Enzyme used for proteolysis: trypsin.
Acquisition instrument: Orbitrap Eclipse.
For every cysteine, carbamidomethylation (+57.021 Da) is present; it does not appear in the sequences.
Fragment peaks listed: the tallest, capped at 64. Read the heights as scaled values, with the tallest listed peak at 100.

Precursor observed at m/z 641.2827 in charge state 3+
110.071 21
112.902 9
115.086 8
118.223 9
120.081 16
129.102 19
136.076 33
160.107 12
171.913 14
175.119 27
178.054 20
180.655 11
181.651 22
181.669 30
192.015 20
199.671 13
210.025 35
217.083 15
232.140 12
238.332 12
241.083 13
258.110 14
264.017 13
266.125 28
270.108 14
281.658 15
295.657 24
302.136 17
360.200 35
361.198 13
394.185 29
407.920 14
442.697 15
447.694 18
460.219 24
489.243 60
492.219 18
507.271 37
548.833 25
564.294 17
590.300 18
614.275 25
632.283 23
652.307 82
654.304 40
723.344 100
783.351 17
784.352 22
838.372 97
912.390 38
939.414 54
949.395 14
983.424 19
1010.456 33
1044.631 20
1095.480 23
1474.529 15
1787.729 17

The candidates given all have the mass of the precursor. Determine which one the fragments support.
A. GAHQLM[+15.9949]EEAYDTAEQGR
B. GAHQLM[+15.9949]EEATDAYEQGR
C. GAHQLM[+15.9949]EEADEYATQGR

Which one? B, GAHQLM[+15.9949]EEATDAYEQGR.

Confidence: 99%
Interpreted peaks:
* 175.119 = y1+
* 232.140 = y2+
* 360.200 = y3+
* 489.243 = y4+
* 652.307 = y5+
* 723.344 = y6+
* 838.372 = y7+
* 939.414 = y8+
* 1010.456 = y9+
* 266.125 = b3+
* 394.185 = b4+
* 507.271 = b5+
* 654.304 = b6+
* 783.351 = b7+
* 912.390 = b8+
* 983.424 = b9+
* 492.219 = b9++
* 447.694 = b8-H2O++
* 217.083 = internal-TD
* 258.110 = internal-EQ
* 302.136 = internal-EAT
* 110.071 = imm. H
* 136.076 = imm. Y